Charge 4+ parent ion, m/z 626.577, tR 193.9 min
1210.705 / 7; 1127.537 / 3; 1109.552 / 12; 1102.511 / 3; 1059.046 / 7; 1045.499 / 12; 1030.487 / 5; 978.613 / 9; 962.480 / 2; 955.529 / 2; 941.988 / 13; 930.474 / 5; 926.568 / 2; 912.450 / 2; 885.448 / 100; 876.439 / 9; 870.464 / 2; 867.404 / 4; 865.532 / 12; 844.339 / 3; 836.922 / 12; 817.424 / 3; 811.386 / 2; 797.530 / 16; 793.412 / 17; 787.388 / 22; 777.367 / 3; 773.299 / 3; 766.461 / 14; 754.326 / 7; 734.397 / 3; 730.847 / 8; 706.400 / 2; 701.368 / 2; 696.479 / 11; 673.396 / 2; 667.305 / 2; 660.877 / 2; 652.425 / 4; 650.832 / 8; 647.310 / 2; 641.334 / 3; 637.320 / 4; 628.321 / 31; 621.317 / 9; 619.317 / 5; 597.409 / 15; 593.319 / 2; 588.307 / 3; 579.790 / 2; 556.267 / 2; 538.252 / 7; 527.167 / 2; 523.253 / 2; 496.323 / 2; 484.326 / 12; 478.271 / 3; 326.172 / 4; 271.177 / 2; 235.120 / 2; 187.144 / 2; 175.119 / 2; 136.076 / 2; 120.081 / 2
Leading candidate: LC[+57.0215]LPHIPVLC[+57.0215]PRPSLETESER, fairly high, 90%
Mods: carbamidomethylation on C2 and carbamidomethylation on C10 | Formula: C108H179N31O33S2 | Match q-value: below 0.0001 | Protein match: Putative minor histocompatibility antigen h13 (BN1205_060080, B9Q7C9) | Taxon: Toxoplasma gondii
Identified fragments: y15²⁺ at 885.448; y16³⁺ at 628.321; y13²⁺ at 787.388; y14²⁺ at 836.922; y15-H2O²⁺ at 876.439; b5 at 621.317; y11²⁺ at 650.832; y12²⁺ at 730.847; y18²⁺ at 1059.046; y9-NH3 at 1030.487; b6 at 734.397; b10-H2O²⁺ at 593.319; internal-PH at 235.120; y1 at 175.119
Probable second peptide in the scan: AGGLLEQTMLVNGVVLHK, charge 3, m/z 627.02; its peaks: y4 at 496.323; y7 at 766.461; y8 at 865.532; y9 at 978.613; y11 at 1210.705

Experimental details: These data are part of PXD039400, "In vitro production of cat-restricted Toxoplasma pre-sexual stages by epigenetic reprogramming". The study's record names Homo sapiens and Toxoplasma gondii RH. Digestion protease: trypsin. Mass spectrometer: Q Exactive HF.